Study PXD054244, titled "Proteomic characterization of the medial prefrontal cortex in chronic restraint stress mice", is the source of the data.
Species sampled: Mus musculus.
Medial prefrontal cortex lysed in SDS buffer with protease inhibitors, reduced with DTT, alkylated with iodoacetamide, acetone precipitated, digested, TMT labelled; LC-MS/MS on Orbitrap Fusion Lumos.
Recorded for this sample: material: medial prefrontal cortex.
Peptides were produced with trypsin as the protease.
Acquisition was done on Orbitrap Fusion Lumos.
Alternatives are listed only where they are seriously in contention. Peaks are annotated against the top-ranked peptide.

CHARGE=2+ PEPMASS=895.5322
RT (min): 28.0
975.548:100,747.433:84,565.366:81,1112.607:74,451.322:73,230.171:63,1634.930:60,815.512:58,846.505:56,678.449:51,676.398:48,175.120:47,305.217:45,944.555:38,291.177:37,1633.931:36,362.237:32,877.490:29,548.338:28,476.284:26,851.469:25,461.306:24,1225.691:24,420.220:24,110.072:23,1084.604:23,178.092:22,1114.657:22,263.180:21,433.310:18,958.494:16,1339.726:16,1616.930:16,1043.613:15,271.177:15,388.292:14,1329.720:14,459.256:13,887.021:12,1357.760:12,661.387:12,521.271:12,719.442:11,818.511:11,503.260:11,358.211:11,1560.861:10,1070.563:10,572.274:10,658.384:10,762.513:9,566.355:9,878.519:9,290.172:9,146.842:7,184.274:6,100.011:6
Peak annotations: 451.322 y1 | 565.366 y2 | 678.449 y3 | 815.512 y4 | 944.555 y5 | 1043.613 y6 | 1114.657 y7 | 362.237 b1 | 461.306 b2 | 548.338 b3 | 676.398 b4 | 747.433 b5 | 846.505 b6 | 975.548 b7 | 1112.607 b8 | 1225.691 b9 | 1339.726 b10 | 658.384 b4-H2O | 433.310 a2 | 719.442 a5 | 818.511 a6 | 887.021 precursor-NH3++ | 110.072 Imm-H | 305.217 whole tag
Peptide: [TMTpro]-GVSQAVEHINK[TMTpro] - confident
Modified residues: a TMTpro tag on the N-terminus and a TMTpro tag on K11
Chemical formula: C66[13C]14H134N18[15N]4O23
Calculated mass: 1789.0343 Da
Precursor error: +8.7 ppm
Bond coverage: 10 of 10
Measured neutral mass: 1789.050 Da
Order not fixed by the main ion series: none